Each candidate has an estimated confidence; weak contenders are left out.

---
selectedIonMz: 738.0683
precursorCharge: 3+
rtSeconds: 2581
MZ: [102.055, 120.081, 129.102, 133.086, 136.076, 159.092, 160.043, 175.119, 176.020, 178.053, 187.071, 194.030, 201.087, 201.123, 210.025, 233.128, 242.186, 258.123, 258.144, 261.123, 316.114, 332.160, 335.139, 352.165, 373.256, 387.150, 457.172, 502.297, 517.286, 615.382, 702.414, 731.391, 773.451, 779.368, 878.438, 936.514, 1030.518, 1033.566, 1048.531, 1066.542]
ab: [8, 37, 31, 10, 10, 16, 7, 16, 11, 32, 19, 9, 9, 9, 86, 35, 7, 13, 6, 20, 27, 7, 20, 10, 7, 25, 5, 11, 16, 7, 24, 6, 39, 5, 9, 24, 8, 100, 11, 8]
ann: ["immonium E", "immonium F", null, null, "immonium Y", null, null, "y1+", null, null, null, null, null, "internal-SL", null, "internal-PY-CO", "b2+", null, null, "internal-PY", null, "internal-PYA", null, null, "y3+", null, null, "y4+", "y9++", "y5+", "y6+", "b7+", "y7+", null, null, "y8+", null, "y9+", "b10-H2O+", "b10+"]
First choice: LKIDSSSFSTLPYASLEVVR [confident, 99%]
Mods: none
Monoisotopic mass: 2211.1787 Da
Mass error: +2.0 ppm
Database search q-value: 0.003
Residues the ladder does not order: L1-K2, I3-S7, F8-T10

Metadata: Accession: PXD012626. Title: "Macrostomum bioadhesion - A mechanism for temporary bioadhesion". Origin (species): Macrostomum lignano. Sample details: strain: DV1; material: adhesive footprints. Protein digestion was performed with trypsin. Peptides were fragmented with HCD and the spectra were recorded on Q Exactive.